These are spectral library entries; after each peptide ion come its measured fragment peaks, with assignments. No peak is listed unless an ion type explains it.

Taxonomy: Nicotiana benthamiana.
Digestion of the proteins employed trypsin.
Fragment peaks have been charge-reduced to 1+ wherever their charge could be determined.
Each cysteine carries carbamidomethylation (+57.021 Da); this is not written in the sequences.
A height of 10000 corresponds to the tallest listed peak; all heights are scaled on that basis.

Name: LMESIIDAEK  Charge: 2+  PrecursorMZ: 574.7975
m/z: 102.055 | I: 564 <Imm-E>; m/z: 104.053 | I: 782 <Imm-M>; m/z: 129.102 | I: 3077 <y1-H2O>; m/z: 130.086 | I: 1107 <y1-NH3>; m/z: 147.113 | I: 2467 <y1>
m/z: 217.137 | I: 10000 <a2>; m/z: 245.132 | I: 2922 <b2>; m/z: 276.155 | I: 478 <y2>; m/z: 330.166 | I: 309 <y3-NH3>; m/z: 347.192 | I: 1592 <y3>
m/z: 374.174 | I: 299 <b3>; m/z: 429.199 | I: 324 <int(IDAE)>; m/z: 443.197 | I: 553 <b4-H2O>; m/z: 462.219 | I: 2167 <y4>; m/z: 556.283 | I: 291 <b5-H2O>
m/z: 688.388 | I: 991 <y6>; m/z: 775.420 | I: 4004 <y7>; m/z: 886.451 | I: 1477 <y8-H2O>; m/z: 904.462 | I: 7951 <y8>; m/z: 1035.502 | I: 2076 <y9>
Certainty: 0.99

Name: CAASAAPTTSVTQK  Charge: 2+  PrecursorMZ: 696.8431
m/z: 101.071 | I: 329 <Imm-Q>; m/z: 129.102 | I: 359 <y1-H2O>; m/z: 130.086 | I: 126 <y1-NH3>; m/z: 133.043 | I: 1005 <a1>; m/z: 141.066 | I: 975 <int(AS-H2O)>
m/z: 147.113 | I: 337 <y1>; m/z: 159.076 | I: 249 <int(AS)>; m/z: 204.080 | I: 3523 <a2>; m/z: 212.103 | I: 580 <int(TQ-H2O)>; m/z: 230.114 | I: 584 <int(TQ)>
m/z: 232.075 | I: 4326 <b2>; m/z: 301.150 | I: 381 <int(AASA)>; m/z: 303.112 | I: 5151 <b3>; m/z: 362.149 | I: 196 <a4>; m/z: 372.135 | I: 1879 <b4-H2O>
m/z: 376.219 | I: 1498 <y3>; m/z: 390.144 | I: 781 <b4>; m/z: 443.172 | I: 1464 <b5-H2O>; m/z: 461.181 | I: 729 <b5>; m/z: 475.287 | I: 235 <y4>
m/z: 504.224 | I: 208 <a6>; m/z: 514.208 | I: 767 <b6-H2O>; m/z: 532.219 | I: 652 <b6>; m/z: 562.320 | I: 543 <y5>; m/z: 587.304 | I: 120 <int(PTTSVT)>
m/z: 663.368 | I: 528 <y6>; m/z: 764.415 | I: 294 <y7>; m/z: 843.458 | I: 282 <y8-H2O>; m/z: 844.449 | I: 146 <y8-NH3>; m/z: 861.468 | I: 10000 <y8>
m/z: 914.495 | I: 235 <y9-H2O>; m/z: 932.505 | I: 4272 <y9>; m/z: 1003.542 | I: 2324 <y10>; m/z: 1072.566 | I: 167 <y11-H2O>; m/z: 1090.574 | I: 3274 <y11>
m/z: 1143.602 | I: 252 <y12-H2O>; m/z: 1161.612 | I: 2737 <y12>; m/z: 1232.648 | I: 176 <y13>
Certainty: 0.99

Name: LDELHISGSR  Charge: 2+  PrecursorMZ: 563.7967
m/z: 102.055 | I: 407 <Imm-E>; m/z: 110.072 | I: 2275 <Imm-H>; m/z: 112.087 | I: 146 <Imm-R-NH3>; m/z: 158.092 | I: 166 <y1-NH3>; m/z: 175.119 | I: 848 <y1>
m/z: 201.123 | I: 981 <a2>; m/z: 215.139 | I: 344 <int(EL-CO)>; m/z: 217.082 | I: 108 <int(DE-CO)>; m/z: 223.155 | I: 618 <int(LH-CO)>; m/z: 229.118 | I: 3342 <b2>
m/z: 243.134 | I: 156 <int(EL)>; m/z: 245.077 | I: 690 <int(DE)>; m/z: 251.150 | I: 1215 <int(LH)>; m/z: 262.151 | I: 136 <y2>; m/z: 319.172 | I: 829 <y3>
m/z: 330.165 | I: 275 <a3>; m/z: 338.182 | I: 151 <int(HIS)>; m/z: 340.150 | I: 175 <b3-H2O>; m/z: 358.161 | I: 3687 <b3>; m/z: 362.182 | I: 232 <int(ELH-H2O)>
m/z: 364.234 | I: 180 <int(LHI)>; m/z: 380.192 | I: 386 <int(ELH)>; m/z: 388.194 | I: 106 <y4-H2O>; m/z: 389.178 | I: 152 <y4-NH3>; m/z: 406.204 | I: 5845 <y4>
m/z: 443.250 | I: 233 <a4>; m/z: 471.245 | I: 303 <b4>; m/z: 495.220 | I: 316 <int(DELH)>; m/z: 501.278 | I: 113 <y5-H2O>; m/z: 502.261 | I: 147 <y5-NH3>
m/z: 519.288 | I: 6099 <y5>; m/z: 580.309 | I: 1438 <a5>; m/z: 590.294 | I: 154 <b5-H2O>; m/z: 608.304 | I: 2056 <b5>; m/z: 639.319 | I: 114 <y6-NH3>
m/z: 656.348 | I: 10000 <y6>; m/z: 693.392 | I: 158 <a6>; m/z: 721.388 | I: 762 <b6>; m/z: 769.432 | I: 2272 <y7>; m/z: 808.420 | I: 108 <b7>
m/z: 880.463 | I: 665 <y8-H2O>; m/z: 898.474 | I: 1840 <y8>; m/z: 1013.501 | I: 2021 <y9>; m/z: 1126.585 | I: 3198 <parent>
Certainty: 0.99

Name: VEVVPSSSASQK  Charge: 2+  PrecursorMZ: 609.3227
m/z: 102.055 | I: 145 <Imm-E>; m/z: 129.102 | I: 330 <y1-H2O>; m/z: 147.113 | I: 222 <y1>; m/z: 171.149 | I: 568 <int(VV-CO)>; m/z: 185.092 | I: 106 <int(PS)>
m/z: 199.144 | I: 242 <int(VV)>; m/z: 201.123 | I: 1470 <a2>; m/z: 229.118 | I: 5850 <b2>; m/z: 300.192 | I: 114 <a3>; m/z: 328.187 | I: 5488 <b3>
m/z: 362.203 | I: 333 <y3>; m/z: 399.260 | I: 506 <a4>; m/z: 427.255 | I: 413 <b4>; m/z: 517.225 | I: 100 <int(PSSSAS)>; m/z: 520.273 | I: 115 <y5>
m/z: 607.304 | I: 284 <y6>; m/z: 694.337 | I: 399 <y7>; m/z: 773.378 | I: 409 <y8-H2O>; m/z: 791.390 | I: 10000 <y8>; m/z: 890.458 | I: 1558 <y9>
m/z: 989.526 | I: 1350 <y10>
Certainty: 0.99